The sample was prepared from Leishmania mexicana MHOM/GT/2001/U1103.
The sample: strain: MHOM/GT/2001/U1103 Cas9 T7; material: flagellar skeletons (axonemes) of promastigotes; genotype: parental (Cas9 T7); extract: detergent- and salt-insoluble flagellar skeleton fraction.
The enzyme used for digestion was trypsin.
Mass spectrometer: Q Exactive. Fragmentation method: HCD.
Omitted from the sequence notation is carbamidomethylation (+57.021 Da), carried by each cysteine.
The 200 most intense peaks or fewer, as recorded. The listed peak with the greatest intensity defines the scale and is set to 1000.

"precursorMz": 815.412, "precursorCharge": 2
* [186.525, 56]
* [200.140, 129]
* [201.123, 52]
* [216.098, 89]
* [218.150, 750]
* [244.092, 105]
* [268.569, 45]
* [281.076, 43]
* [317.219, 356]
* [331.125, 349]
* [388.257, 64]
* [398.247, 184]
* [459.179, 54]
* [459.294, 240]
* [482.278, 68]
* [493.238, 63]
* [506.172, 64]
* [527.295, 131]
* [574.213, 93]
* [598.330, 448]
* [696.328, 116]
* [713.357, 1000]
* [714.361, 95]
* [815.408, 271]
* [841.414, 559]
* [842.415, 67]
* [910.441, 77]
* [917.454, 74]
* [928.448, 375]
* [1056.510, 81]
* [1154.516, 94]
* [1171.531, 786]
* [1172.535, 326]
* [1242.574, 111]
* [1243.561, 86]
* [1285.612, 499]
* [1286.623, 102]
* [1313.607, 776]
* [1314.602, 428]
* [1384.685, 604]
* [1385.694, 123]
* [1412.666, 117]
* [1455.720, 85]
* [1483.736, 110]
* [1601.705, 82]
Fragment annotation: y2-H2O+ 200.140; y2-NH3+ 201.123; int. QS 216.098; y2+ 218.150; int. DQ 244.092; y3+ 317.219; int. DQS 331.125; y4+ 388.257; b3+ 398.247; y5+ 459.294; b4+ 527.295; b5+ 598.330; b6-NH3+ 696.328; b6+ 713.357; b6+ isotope 714.361; prec++ 815.408; b7+ 841.414; b7+ isotope 842.415; b8-H2O+ 910.441; y9+ 917.454; b8+ 928.448; b9+ 1056.510; b10-NH3+ 1154.516; b10+ 1171.531; b10+ isotope 1172.535; b11+ 1242.574; a12+ 1285.612; a12+ isotope 1286.623; b12+ 1313.607; b12+ isotope 1314.602; a13+ 1384.685; a13+ isotope 1385.694; b13+ 1412.666; y14-H2O+ 1455.720; b14+ 1483.736
Ranked matches:
- RIQEADQSQDAAVAK	very high
PTMs: none; Formula: C66H112N22O26; Calculated monoisotopic mass: 1628.8118 Da; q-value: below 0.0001